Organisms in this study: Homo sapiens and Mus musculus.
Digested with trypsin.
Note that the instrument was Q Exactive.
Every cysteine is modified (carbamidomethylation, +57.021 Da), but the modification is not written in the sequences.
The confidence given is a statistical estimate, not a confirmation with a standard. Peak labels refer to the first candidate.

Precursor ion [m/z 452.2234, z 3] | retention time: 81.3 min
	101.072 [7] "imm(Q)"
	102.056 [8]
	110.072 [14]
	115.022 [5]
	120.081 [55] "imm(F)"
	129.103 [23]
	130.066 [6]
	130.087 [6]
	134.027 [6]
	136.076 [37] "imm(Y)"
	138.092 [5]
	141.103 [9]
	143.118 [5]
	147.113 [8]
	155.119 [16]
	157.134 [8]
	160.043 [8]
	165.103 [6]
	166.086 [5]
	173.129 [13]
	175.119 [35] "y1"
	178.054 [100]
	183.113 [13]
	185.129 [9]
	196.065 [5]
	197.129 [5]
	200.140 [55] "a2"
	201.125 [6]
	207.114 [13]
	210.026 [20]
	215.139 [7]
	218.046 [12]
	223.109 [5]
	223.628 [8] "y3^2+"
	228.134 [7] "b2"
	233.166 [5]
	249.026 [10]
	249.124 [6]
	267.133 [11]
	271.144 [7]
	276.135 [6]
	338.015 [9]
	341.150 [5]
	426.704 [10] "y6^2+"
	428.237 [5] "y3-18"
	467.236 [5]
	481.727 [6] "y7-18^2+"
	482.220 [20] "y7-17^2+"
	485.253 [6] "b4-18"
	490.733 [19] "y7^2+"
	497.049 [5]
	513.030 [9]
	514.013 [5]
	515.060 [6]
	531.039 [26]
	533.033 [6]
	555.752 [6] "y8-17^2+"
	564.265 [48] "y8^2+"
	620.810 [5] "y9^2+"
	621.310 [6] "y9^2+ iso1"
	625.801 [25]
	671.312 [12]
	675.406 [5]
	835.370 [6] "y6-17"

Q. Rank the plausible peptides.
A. NLFQQYDRDR
Match confidence: high
Competing matches: none found

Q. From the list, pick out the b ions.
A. b2.

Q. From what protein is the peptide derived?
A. Peflin (PEF1, Q9UBV8, Homo sapiens), residues 188 to 197; number of other genes with the same peptide: 1.

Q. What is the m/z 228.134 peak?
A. The ion b2 gives the peak at m/z 228.134; it corresponds to the first 2 residues (NL), charge 1+.

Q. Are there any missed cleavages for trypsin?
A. 1 missed: after R8.